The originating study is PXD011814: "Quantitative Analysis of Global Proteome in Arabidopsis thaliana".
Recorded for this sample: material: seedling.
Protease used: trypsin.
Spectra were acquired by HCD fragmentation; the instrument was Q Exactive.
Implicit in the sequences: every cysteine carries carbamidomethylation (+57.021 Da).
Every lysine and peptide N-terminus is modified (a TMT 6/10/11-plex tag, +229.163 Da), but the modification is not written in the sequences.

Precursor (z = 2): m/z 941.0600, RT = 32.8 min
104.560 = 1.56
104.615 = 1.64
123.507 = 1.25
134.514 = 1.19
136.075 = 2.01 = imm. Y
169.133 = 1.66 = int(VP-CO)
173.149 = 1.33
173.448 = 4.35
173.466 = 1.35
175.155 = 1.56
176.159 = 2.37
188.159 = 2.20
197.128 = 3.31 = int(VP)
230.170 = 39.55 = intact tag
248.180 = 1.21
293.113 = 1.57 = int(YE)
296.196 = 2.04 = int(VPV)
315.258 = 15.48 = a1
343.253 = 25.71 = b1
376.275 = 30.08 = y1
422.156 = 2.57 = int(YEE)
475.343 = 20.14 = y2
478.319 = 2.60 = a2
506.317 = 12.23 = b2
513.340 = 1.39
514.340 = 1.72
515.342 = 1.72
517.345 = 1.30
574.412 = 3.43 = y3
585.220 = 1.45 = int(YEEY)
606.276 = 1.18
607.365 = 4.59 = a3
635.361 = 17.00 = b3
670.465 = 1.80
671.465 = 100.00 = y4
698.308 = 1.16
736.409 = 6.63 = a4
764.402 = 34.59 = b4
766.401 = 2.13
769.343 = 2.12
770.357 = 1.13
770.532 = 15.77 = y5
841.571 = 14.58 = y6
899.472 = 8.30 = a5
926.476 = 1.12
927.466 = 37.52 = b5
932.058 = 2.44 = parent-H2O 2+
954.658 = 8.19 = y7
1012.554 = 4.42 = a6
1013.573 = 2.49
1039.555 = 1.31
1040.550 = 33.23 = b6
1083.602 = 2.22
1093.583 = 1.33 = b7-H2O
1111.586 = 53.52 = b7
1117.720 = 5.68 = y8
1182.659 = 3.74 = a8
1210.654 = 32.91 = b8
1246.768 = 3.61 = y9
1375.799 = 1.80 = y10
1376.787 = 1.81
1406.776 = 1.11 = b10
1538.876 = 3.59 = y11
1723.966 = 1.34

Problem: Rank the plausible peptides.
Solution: IYEEYLAVPVVK 99%

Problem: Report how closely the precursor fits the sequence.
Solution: The calculated m/z is 941.0605, so the error is -0.6 ppm.

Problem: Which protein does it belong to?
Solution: Proline--tRNA ligase, cytoplasmic (At3g62120, Q9M1R2), residues 229 to 240; number of other genes with the same peptide: 3.

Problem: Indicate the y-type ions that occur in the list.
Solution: y1, y2, y3, y4, y5, y6, y7, y8, y9, y10 and y11.

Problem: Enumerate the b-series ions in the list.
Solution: b1, b2, b3, b4, b5, b6, b7, b8 and b10.